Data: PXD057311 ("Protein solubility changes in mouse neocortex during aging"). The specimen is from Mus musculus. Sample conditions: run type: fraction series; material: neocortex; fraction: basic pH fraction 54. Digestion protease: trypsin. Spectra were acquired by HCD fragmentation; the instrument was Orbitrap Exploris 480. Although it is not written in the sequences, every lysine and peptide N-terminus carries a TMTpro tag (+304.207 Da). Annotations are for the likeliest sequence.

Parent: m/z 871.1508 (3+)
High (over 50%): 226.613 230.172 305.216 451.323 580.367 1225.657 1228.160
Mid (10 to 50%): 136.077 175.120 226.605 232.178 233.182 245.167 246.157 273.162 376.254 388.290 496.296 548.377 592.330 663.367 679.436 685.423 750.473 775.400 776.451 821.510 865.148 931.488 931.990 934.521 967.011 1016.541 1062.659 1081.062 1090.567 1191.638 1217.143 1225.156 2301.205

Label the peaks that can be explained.
451.323 y1 +K, 580.367 y2 +E, 679.436 y3 +V, 750.473 y4 +A, 821.510 y5 +A, 1062.659 y7 +LQ, 376.254 b1 +A, 592.330 b3 +SE, 663.367 b4 +A, 776.451 b5 +L, 934.521 b7 +SA, 775.400 b12++, 931.488 b15++ +LQA, 967.011 b16++ +A, 1016.541 b17++ +V, 1081.062 b18++ +E, 865.148 prec-H2O+++, 305.216 whole tag, 931.990 b15++ iso1

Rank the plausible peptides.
{"ASEALSASQREDLQAAVEK": 0.99}

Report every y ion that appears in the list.
y1, y2, y3, y4, y5 and y7.